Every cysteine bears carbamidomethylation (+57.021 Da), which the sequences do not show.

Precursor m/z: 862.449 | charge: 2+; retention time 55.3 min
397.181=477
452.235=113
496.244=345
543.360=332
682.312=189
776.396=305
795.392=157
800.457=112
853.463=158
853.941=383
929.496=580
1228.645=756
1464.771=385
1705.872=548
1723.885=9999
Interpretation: ATSHVGEIEQELALAR (firm, 99%)
Calculated mass: 1722.8901 Da
Explained intensity: 94%
Bond coverage: 8 of 15
Annotation: 397.181 (b4) | 496.244 (b5) | 543.360 (y5) | 682.312 (b7) | 776.396 (y14^2) | 795.392 (b8) | 800.457 (y7) | 853.941 (parent-NH3^2) | 929.496 (y8) | 1228.645 (y11) | 1464.771 (y13) | 1723.885 (parent)

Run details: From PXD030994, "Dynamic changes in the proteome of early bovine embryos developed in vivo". Sampled organism(s): Bos taurus. Embryo pools lysed, reduced, alkylated and Trypsin/LysC digested with PreOmics iST kit; one embryo-equivalent (~300 ng) on Aurora C18 nanoLC column, 120 min gradient, timsTOF Pro DDA-PASEF; spectral counting quantification. Sample conditions: strain: Holstein (donor dams); material: pooled embryos; setting: developed in vivo; time: blastocyst. Cleavage enzyme: trypsin. Instrument: timsTOF Pro.